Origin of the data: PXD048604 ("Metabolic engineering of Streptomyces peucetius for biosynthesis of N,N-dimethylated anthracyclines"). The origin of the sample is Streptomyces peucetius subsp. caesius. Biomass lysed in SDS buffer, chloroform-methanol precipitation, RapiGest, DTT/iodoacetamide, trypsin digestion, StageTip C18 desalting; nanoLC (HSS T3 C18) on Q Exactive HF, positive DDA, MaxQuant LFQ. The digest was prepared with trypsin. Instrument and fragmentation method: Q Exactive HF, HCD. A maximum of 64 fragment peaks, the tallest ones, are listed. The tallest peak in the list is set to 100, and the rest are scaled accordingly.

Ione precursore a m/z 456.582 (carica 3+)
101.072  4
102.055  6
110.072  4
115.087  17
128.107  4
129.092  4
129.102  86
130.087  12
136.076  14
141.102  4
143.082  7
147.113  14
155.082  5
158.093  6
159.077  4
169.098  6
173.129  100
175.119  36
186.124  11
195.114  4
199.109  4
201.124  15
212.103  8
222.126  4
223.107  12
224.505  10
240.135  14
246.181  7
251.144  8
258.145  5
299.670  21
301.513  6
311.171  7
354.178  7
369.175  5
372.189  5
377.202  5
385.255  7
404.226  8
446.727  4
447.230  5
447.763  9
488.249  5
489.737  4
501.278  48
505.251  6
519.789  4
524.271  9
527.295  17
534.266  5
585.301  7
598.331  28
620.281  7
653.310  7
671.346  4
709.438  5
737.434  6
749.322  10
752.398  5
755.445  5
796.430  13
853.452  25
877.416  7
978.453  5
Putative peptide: SLEGKGPTPPASAR (99%)
Mods: none | Calculated mass: 1366.7205 Da | Backbone bonds with an ion: 8 of 13 | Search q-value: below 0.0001 | Observed mass: 1366.724 Da
Matched peaks: {"immonium E": 102.055, "internal-PA-CO": 141.102, "internal-GP": 155.082, "y1-NH3": 158.093, "internal-AS": 159.077, "internal-PA": 169.098, "a2": 173.129, "y1": 175.119, "internal-GK": 186.124, "internal-PP": 195.114, "internal-PT": 199.109, "b2": 201.124, "y5 2+": 251.144, "b5 2+": 258.145, "y6 2+": 299.670, "b4-H2O": 369.175, "internal-EGKG": 372.189, "y4": 404.226, "y5": 501.278, "y11 2+": 519.789, "y6": 598.331, "b8-H2O": 752.398, "y8": 796.430, "y9": 853.452}
Probable second peptide in the scan: RAAVEPLR (2+), giving y3 385.255, b5 527.295, b7 737.434, y7 755.445